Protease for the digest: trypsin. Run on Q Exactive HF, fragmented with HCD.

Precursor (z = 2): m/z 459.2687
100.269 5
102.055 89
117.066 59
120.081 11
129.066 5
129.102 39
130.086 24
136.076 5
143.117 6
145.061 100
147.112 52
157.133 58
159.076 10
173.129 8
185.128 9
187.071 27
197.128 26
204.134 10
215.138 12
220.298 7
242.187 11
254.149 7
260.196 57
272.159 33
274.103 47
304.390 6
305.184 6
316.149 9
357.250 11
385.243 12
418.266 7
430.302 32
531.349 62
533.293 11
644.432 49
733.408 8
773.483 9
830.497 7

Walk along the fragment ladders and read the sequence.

Neutral mass 916.523 Da (precursor m/z 459.2687, 2+).

In the y series, reading runs from the C-terminus and begins at water plus a proton (19.018):
y1 147.112: +128.094 = K
y2 260.196: +113.084 = L/I
y4 430.302: +170.106 = a gap that may be A + V, or G + L/I (this step gives no order)
y5 531.349: +101.047 = T
y6 644.432: +113.083 = L/I
y7 773.483: +129.051 = E
y8 830.497: +57.014 = G
MH+ minus the last y ion: 87.03 = S

b ladder as read from the N-terminus, with a proton (1.007) as the base:
b2 145.061: +144.054 = a gap that may be G + S (this step gives no order)
b3 274.103: +129.042 = E

Result: SGELT{170.106}LK, incomplete where a mass is shown. L stands for leucine or isoleucine, which have the same mass.

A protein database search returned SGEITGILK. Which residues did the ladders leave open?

- GI: calculated 170.106, observed 170.106
The peptide's calculated mass is 916.523 Da.

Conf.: 0.99
Peak assignments:
145.061	b2
102.055	imm. E
531.349	y5
117.066	a2
260.196	y2
147.112	y1
644.432	y6
274.103	b3
129.102	y1-18
272.159	int. ITG
430.302	y4
187.071	int. GE
197.128	int. IT-18
130.086	y1-17
385.243	int. ITGI
215.138	int. IT
242.187	y2-18
159.076	int. TG
773.483	y7
830.497	y8
254.149	int. ITG-18